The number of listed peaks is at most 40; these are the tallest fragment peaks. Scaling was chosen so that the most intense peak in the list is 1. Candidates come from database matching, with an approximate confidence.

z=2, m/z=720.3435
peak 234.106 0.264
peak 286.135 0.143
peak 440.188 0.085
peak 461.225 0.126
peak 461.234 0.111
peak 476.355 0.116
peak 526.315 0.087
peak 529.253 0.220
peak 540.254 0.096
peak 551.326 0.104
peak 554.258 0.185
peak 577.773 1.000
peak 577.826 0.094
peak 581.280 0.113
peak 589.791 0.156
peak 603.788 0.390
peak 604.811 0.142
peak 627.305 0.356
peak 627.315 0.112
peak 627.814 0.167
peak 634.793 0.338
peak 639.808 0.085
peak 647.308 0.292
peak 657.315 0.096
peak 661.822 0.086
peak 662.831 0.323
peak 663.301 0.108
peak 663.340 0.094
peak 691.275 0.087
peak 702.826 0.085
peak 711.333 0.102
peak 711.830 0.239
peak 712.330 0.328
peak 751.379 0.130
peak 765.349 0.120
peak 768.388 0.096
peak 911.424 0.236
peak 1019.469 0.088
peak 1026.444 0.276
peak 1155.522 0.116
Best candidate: DAVKDSGRDYVSQ
Reliability: 0.99
Chemical formula: C59H94N18O24
Calculated mass: 1438.6688 Da
Explained intensity: 59%
Protein match: Apolipoprotein A-I (Apoa1, Q00623)
Position in protein: 43-55
Order not shown by the fragments: S6-Y10
Assignments:
y10++ 577.773
b11++ 603.788
y11++ 627.305
parent-NH3++ isotope 712.330
y12++ 662.831
b12++ 647.308
y9 1026.444
y2 234.106
parent-NH3++ 711.830
y8 911.424
b5 529.253
b10++ 554.258
b3 286.135
parent-H2O++ 711.333

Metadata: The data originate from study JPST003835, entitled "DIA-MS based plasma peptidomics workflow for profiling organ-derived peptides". The material is from Mus musculus. Conditions of this sample: material: plasma; extract: endogenous peptide extract. Digestion enzyme: none used. The instrument was timsTOF HT.